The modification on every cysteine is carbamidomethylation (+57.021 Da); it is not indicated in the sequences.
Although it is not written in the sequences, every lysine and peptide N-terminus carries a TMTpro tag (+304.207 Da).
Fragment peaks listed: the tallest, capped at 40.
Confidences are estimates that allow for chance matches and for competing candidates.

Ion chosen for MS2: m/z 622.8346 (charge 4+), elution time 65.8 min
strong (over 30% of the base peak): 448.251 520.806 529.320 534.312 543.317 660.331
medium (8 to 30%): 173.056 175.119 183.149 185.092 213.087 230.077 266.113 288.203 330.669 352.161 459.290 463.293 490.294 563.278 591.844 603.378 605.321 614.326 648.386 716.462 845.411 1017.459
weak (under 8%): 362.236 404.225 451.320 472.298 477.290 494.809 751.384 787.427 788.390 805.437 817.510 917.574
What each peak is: y1 175.119, y6++ 330.669, b1 362.236, y4 448.251, b2 490.294, y5 563.278, b3 603.378, y6 660.331, b4 716.462, y8 788.390, b5 817.510, y9 845.411
Ranked matches:
1. GQILTM[Oxidation]ANPIIGNGGAPDTTAR (very strong, 99%)
Modified residues: oxidation on M6
Chemical formula: C99[13C]7H179N29[15N]2O35S
Calculated mass: 2487.3076 Da
Mass error: +0.7 ppm
Explained intensity: 36%
Bond coverage: 11 of 21
Protein match: Carbamoyl-phosphate synthase [ammonia], mitochondrial (Cps1, P07756)
Location: 91-112
Precursor neutral mass: 2487.309 Da
Probable second peptide in the scan: GENLSLVVHGPGDIR/3 at m/z 623.02, with y2 288.203, b3 605.321, y6 614.326, y7 751.384, b5 805.437

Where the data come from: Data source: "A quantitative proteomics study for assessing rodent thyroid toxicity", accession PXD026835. The origin of the sample is Rattus norvegicus. Experimental condition: strain: Wistar (RjHan:WI), male; material: liver; fraction: 2. Enzyme used for proteolysis: trypsin. The spectra come from Q Exactive HF, and fragmentation was by HCD.